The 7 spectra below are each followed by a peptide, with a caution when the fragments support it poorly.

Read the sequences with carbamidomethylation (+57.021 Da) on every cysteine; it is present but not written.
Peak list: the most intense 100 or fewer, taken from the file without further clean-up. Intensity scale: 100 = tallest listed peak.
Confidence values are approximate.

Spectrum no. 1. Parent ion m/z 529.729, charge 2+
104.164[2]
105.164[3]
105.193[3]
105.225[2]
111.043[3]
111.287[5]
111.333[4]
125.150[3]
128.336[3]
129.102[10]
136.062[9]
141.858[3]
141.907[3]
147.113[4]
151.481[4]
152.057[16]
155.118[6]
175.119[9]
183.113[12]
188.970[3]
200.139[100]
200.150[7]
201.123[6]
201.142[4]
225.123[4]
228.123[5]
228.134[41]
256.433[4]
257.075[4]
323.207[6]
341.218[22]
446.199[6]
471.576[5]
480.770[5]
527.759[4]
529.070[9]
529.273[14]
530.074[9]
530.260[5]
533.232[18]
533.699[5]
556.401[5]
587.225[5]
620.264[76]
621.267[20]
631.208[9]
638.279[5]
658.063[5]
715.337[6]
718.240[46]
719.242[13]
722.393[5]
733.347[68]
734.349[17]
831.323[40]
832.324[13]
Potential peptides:
* NLLSSS[+79.9663]DSR 50%
* NLLSSSDS[+79.9663]R 40%
* NLLSS[+79.9663]SDSR 5%
These differ only in where the modification sits.
Annotation (best match): y1 at 175.119, internal LS-H2O at 183.113, a2 at 200.139, internal LS at 201.123, a2 13C at 201.142, b2 at 228.134, b3-H2O at 323.207, b3 at 341.218, y4-H3PO4 at 446.199, y5-H3PO4 at 533.232, y6-H3PO4 at 620.264, y6-H3PO4 13C at 621.267, y5 at 631.208, y6 at 718.240, y6 13C at 719.242, y7-H3PO4 at 733.347, y7-H3PO4 13C at 734.349, y7 at 831.323, y7 13C at 832.324

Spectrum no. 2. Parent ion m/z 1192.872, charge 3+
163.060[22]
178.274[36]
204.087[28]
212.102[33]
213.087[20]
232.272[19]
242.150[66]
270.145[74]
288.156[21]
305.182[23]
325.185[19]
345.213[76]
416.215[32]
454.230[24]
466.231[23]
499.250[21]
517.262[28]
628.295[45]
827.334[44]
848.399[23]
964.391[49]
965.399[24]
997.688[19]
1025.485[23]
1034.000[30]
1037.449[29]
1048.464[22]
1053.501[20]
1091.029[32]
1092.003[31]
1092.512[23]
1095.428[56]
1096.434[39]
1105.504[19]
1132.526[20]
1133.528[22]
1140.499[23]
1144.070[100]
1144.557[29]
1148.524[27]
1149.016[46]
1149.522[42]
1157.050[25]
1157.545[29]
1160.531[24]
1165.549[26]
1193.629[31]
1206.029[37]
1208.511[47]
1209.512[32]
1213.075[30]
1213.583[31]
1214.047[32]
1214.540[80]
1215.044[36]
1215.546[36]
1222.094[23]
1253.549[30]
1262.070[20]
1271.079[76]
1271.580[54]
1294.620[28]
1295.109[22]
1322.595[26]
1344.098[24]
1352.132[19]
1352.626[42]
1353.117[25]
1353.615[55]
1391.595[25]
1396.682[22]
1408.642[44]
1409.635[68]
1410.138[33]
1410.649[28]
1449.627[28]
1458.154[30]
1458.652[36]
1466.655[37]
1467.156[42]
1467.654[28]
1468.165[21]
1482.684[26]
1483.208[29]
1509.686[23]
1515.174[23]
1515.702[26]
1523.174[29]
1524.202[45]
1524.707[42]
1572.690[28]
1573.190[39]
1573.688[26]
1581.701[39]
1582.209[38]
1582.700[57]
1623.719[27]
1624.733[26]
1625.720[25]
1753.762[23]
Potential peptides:
* SSLQTENNYLMNSQTLENTSLLMHNNSS[+79.9663]PTK 98%
Chemical formula: C144H235N42O58PS2 | Monoisotopic mass: 3575.5909 Da | Explained intensity: 47%
Annotation: b3-H2O at 270.145, b3 at 288.156, y3 at 345.213, b4 at 416.215, b5-H2O at 499.250, b5 at 517.262, b6-H2O at 628.295, y7 at 827.334, y8 at 964.391, y8 13C at 965.399, b9 at 1037.449, y9 at 1095.428, y9 13C at 1096.434, b10-H2O at 1132.526, b10-NH3 at 1133.528, y20++ at 1148.524, y20++ 13C at 1149.016, y20++ 13C2 at 1149.522, y10 at 1208.511, y10 13C at 1209.512, y21++ at 1214.047, y21++ 13C at 1214.540, y21++ 13C2 at 1215.044, y21++ 13C3 at 1215.546, y22-NH3++ at 1262.070, y23++ at 1352.132, y23++ 13C at 1352.626, y23++ 13C2 at 1353.117, y23++ 13C3 at 1353.615, y12-NH3 at 1391.595, y12 at 1408.642, y12 13C at 1409.635, y12 13C2 at 1410.649, b13 at 1482.684, y13 at 1509.686, b27-H2O++ at 1524.202, b27-H2O++ 13C at 1524.707, y27-NH3++ at 1572.690, y27-NH3++ 13C at 1573.190, y27-NH3++ 13C2 at 1573.688, y14 at 1623.719, y14 13C at 1624.733, y14 13C2 at 1625.720

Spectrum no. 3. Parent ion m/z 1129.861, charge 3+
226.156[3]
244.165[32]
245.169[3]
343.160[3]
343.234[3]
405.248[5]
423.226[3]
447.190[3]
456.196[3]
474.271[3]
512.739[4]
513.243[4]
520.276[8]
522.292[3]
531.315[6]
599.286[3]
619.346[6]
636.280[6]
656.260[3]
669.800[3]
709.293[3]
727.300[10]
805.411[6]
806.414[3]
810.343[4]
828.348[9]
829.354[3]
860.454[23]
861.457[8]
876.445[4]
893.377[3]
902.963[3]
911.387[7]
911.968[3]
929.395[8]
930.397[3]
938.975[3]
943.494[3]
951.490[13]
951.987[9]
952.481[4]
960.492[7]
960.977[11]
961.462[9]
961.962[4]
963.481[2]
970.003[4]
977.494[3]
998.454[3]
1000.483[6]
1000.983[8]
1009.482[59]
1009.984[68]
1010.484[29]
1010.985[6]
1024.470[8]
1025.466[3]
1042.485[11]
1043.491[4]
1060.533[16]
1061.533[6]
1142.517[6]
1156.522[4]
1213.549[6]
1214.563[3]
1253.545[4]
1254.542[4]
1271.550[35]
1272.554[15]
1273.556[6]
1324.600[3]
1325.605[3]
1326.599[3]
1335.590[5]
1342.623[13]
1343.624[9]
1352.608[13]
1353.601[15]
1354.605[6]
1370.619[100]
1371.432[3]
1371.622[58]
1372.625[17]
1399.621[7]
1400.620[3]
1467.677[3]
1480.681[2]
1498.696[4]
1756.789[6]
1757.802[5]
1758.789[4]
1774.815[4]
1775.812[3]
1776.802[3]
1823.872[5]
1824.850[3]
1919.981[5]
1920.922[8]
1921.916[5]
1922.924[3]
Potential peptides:
* HSDNTTATTINDVPPPIDVGEATT[+79.9663]PTMTSVPK 65%
* HSDNTTATTINDVPPPIDVGEAT[+79.9663]TPTMTSVPK 30%
These differ only in where the modification sits.
Annotation (best match): y2-H2O at 226.156, y2 at 244.165, y2 13C at 245.169, internal IND at 343.160, y3 at 343.234, internal PPPI at 405.248, internal PPID at 423.226, b9-H2O++ at 456.196, b10-H2O++ at 512.739, b10-H2O++ 13C at 513.243, internal PPPID at 520.276, internal PPIDV at 522.292, y5 at 531.315, internal PPPIDV at 619.346, b12++ at 636.280, b6 at 656.260, b7-H2O at 709.293, b7 at 727.300, b8-H2O at 810.343, b8 at 828.348, b8 13C at 829.354, y8 at 860.454, y8 13C at 861.457, b9-H2O at 911.387, y18-H3PO4++ at 911.968, b9 at 929.395, b9 13C at 930.397, y9-H3PO4 at 943.494, y19-H3PO4++ at 960.492, y19-H2O++ at 1000.483, y19-H2O++ 13C at 1000.983, y19++ at 1009.482, y19++ 13C at 1009.984, y19++ 13C2 at 1010.484, y19++ 13C3 at 1010.985, b10-H2O at 1024.470, b10-H2O 13C at 1025.466, b10 at 1042.485, b10 13C at 1043.491, y10 at 1142.517, b11 at 1156.522, y11 at 1213.549, y11 13C at 1214.563, b12-H2O at 1253.545, b12-NH3 at 1254.542, b12 at 1271.550, b12 13C at 1272.554, b12 13C2 at 1273.556, y12-H2O at 1324.600, y12-H2O 13C at 1325.605, y12-H2O 13C2 at 1326.599, a13 at 1342.623, a13 13C at 1343.624, b13-H2O at 1352.608, b13-NH3 at 1353.601, b13-NH3 13C at 1354.605, b13 at 1370.619, b13 13C at 1371.622, b13 13C2 at 1372.625, y13 at 1399.621, y13 13C at 1400.620, b14 at 1467.677, y14-H2O at 1480.681, y14 at 1498.696, y17 at 1823.872, y17 13C at 1824.850, y19-H3PO4 at 1919.981, y18 at 1920.922, y18 13C at 1921.916, y18 13C2 at 1922.924

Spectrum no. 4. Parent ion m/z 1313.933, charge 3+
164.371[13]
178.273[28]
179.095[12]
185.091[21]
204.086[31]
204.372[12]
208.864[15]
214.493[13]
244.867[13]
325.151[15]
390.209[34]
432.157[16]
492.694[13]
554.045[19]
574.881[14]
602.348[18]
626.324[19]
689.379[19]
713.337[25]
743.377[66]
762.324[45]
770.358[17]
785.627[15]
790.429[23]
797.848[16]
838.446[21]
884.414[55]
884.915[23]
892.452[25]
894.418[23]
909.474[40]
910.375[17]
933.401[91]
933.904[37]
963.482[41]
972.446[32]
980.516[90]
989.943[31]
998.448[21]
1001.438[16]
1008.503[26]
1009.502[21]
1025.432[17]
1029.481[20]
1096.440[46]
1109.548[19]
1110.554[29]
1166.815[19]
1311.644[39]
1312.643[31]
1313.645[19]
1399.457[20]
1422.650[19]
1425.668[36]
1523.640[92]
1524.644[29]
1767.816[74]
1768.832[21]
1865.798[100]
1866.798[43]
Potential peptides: no peptide assigned

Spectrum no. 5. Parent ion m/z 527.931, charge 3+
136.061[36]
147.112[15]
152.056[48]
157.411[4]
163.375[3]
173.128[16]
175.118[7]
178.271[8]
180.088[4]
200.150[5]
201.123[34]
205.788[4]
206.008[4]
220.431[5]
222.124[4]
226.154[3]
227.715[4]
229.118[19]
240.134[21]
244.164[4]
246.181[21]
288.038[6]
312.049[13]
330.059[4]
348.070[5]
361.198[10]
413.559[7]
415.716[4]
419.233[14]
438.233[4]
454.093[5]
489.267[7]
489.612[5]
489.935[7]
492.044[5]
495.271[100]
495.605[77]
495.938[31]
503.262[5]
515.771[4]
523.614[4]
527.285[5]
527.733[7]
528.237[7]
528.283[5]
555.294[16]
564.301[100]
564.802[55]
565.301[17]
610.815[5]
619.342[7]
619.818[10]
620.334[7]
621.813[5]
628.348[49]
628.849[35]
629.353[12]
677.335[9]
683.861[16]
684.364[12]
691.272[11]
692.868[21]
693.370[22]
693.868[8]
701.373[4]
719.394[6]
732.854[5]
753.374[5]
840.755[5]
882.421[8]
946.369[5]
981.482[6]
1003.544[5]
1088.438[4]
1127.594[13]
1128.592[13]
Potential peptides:
* VEKPIS[+79.9663]ESEKEVK 70%
* VEKPISES[+79.9663]EKEVK 25%
These differ only in where the modification sits.
Annotation (best match): y1 at 147.112, a2 at 201.123, internal KP at 226.154, b2 at 229.118, y2 at 246.181, y7-H2O++ at 415.716, parent-H3PO4+++ at 495.271, parent-H3PO4+++ 13C at 495.605, parent-H3PO4+++ 13C2 at 495.938, y9-H3PO4++ at 515.771, b10-H3PO4++ at 555.294, y10-H3PO4++ at 564.301, y10-H3PO4++ 13C at 564.802, y10-H3PO4++ 13C2 at 565.301, b11-H3PO4++ at 619.818, y11-H3PO4++ at 628.348, y11-H3PO4++ 13C at 628.849, y11-H3PO4++ 13C2 at 629.353, y11++ at 677.335, y12-H3PO4++ at 692.868, y12-H3PO4++ 13C at 693.370, y12-H3PO4++ 13C2 at 693.868, y6 at 719.394, y12-H2O++ at 732.854, b9-H3PO4 at 981.482, y10-H3PO4 at 1127.594, y10-H3PO4 13C at 1128.592

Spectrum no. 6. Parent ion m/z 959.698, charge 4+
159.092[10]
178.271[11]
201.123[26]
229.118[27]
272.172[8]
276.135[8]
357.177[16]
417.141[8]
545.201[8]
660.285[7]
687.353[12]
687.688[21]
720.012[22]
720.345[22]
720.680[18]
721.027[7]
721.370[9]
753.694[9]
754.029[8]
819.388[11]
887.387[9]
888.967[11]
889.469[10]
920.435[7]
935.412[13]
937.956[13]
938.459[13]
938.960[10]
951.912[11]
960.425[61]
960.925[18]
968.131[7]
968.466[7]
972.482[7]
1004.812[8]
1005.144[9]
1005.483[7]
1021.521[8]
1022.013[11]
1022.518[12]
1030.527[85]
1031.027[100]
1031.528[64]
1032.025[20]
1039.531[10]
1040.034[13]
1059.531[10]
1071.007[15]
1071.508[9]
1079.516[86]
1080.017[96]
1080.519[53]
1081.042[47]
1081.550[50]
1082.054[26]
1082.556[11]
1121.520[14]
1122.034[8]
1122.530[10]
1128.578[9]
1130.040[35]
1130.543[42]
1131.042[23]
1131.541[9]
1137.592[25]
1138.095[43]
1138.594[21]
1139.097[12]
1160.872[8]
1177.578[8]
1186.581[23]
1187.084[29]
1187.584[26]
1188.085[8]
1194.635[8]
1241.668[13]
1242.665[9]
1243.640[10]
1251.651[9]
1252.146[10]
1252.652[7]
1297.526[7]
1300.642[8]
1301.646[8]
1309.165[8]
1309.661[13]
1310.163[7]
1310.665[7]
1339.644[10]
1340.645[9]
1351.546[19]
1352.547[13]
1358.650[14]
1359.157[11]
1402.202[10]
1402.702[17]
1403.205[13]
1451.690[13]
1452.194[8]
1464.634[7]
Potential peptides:
* VEQSDTFQWDDILTPADNQHRPS[+79.9663]LTNQFLSPR 95%
Chemical formula: C164H248N47O58P | Monoisotopic mass: 3834.7639 Da | Explained intensity: 77%
Annotation: Imm-W at 159.092, a2 at 201.123, b2 at 229.118, y2 at 272.172, internal FQ at 276.135, b3 at 357.177, internal WDD at 417.141, internal QWDD at 545.201, b6 at 660.285, y18+++ at 720.012, y18+++ 13C at 720.345, y18+++ 13C2 at 720.680, y19+++ at 753.694, y19+++ 13C at 754.029, y15-H3PO4++ at 888.967, y15-H3PO4++ 13C at 889.469, b8 at 935.412, y15++ at 937.956, y15++ 13C at 938.459, y15++ 13C2 at 938.960, y18-H3PO4++ at 1030.527, y18-H3PO4++ 13C at 1031.027, y18-H3PO4++ 13C2 at 1031.528, y18-H3PO4++ 13C3 at 1032.025, y18-NH3++ at 1071.007, y18-NH3++ 13C at 1071.508, y18++ at 1079.516, y18++ 13C at 1080.017, y18++ 13C2 at 1080.519, y19-H3PO4++ at 1081.042, y19-H3PO4++ 13C at 1081.550, y19-H3PO4++ 13C2 at 1082.054, y19-H3PO4++ 13C3 at 1082.556, y19++ at 1130.040, y19++ 13C at 1130.543, y19++ 13C2 at 1131.042, y19++ 13C3 at 1131.541, y20-H3PO4++ at 1137.592, y20-H3PO4++ 13C at 1138.095, y20-H3PO4++ 13C2 at 1138.594, y20-H3PO4++ 13C3 at 1139.097, y20-H2O++ at 1177.578, y20++ at 1186.581, y20++ 13C at 1187.084, y20++ 13C2 at 1187.584, y20++ 13C3 at 1188.085, y11-H3PO4 at 1241.668, y11-H3PO4 13C at 1242.665, y22-H3PO4++ at 1251.651, y22-H3PO4++ 13C at 1252.146, y22-H3PO4++ 13C2 at 1252.652, y22++ at 1300.642, y23-H3PO4++ at 1309.165, y23-H3PO4++ 13C at 1309.661, y23-H3PO4++ 13C2 at 1310.163, y23-H3PO4++ 13C3 at 1310.665, y11 at 1339.644, y11 13C at 1340.645, b11 at 1351.546, b11 13C at 1352.547, y24-H3PO4++ at 1402.202, y24-H3PO4++ 13C at 1402.702, y24-H3PO4++ 13C2 at 1403.205, b12 at 1464.634

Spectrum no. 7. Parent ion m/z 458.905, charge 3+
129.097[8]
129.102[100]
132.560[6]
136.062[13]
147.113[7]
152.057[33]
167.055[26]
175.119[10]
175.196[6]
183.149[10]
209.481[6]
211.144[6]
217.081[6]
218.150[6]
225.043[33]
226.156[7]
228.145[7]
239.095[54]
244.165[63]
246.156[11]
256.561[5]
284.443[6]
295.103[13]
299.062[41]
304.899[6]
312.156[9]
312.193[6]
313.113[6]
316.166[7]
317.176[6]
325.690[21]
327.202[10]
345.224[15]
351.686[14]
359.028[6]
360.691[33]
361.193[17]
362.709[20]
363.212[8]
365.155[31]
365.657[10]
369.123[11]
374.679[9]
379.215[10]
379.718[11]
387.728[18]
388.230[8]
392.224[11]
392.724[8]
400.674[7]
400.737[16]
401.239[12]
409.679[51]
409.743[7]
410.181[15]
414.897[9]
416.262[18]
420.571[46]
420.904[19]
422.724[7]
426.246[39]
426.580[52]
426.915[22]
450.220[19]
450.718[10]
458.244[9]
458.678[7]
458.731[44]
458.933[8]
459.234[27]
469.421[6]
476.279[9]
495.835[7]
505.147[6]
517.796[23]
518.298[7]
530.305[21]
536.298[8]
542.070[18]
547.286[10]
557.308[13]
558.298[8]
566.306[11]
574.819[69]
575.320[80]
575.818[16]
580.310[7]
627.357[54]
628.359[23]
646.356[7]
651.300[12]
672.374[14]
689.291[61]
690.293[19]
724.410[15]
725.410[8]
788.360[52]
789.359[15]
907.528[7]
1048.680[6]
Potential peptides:
* KNT[+79.9663]RAPPNAVAR 99%
Chemical formula: C54H96N21O19P | Monoisotopic mass: 1373.6929 Da | Explained intensity: 31%
Annotation: y1 at 175.119, y2-H2O at 228.145, y2 at 246.156, b6-H3PO4++ at 325.690, y3 at 345.224, y7++ at 362.709, y7++ 13C at 363.212, b6++ at 374.679, y4 at 416.262, parent-H3PO4+++ at 426.246, parent-H3PO4+++ 13C at 426.580, parent-H3PO4+++ 13C2 at 426.915, y9++ at 476.279, y10-H3PO4++ at 517.796, y10-H3PO4++ 13C at 518.298, y5 at 530.305, y11-H3PO4++ at 574.819, y11-H3PO4++ 13C at 575.320, y11-H3PO4++ 13C2 at 575.818, y6 at 627.357, y6 13C at 628.359, b5 at 651.300, y7 at 724.410, y7 13C at 725.410

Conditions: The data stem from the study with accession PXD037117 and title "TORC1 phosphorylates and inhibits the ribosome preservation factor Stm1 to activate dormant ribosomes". Organisms in this study: Saccharomyces cerevisiae and Homo sapiens. Spectrometer: Orbitrap Fusion Lumos.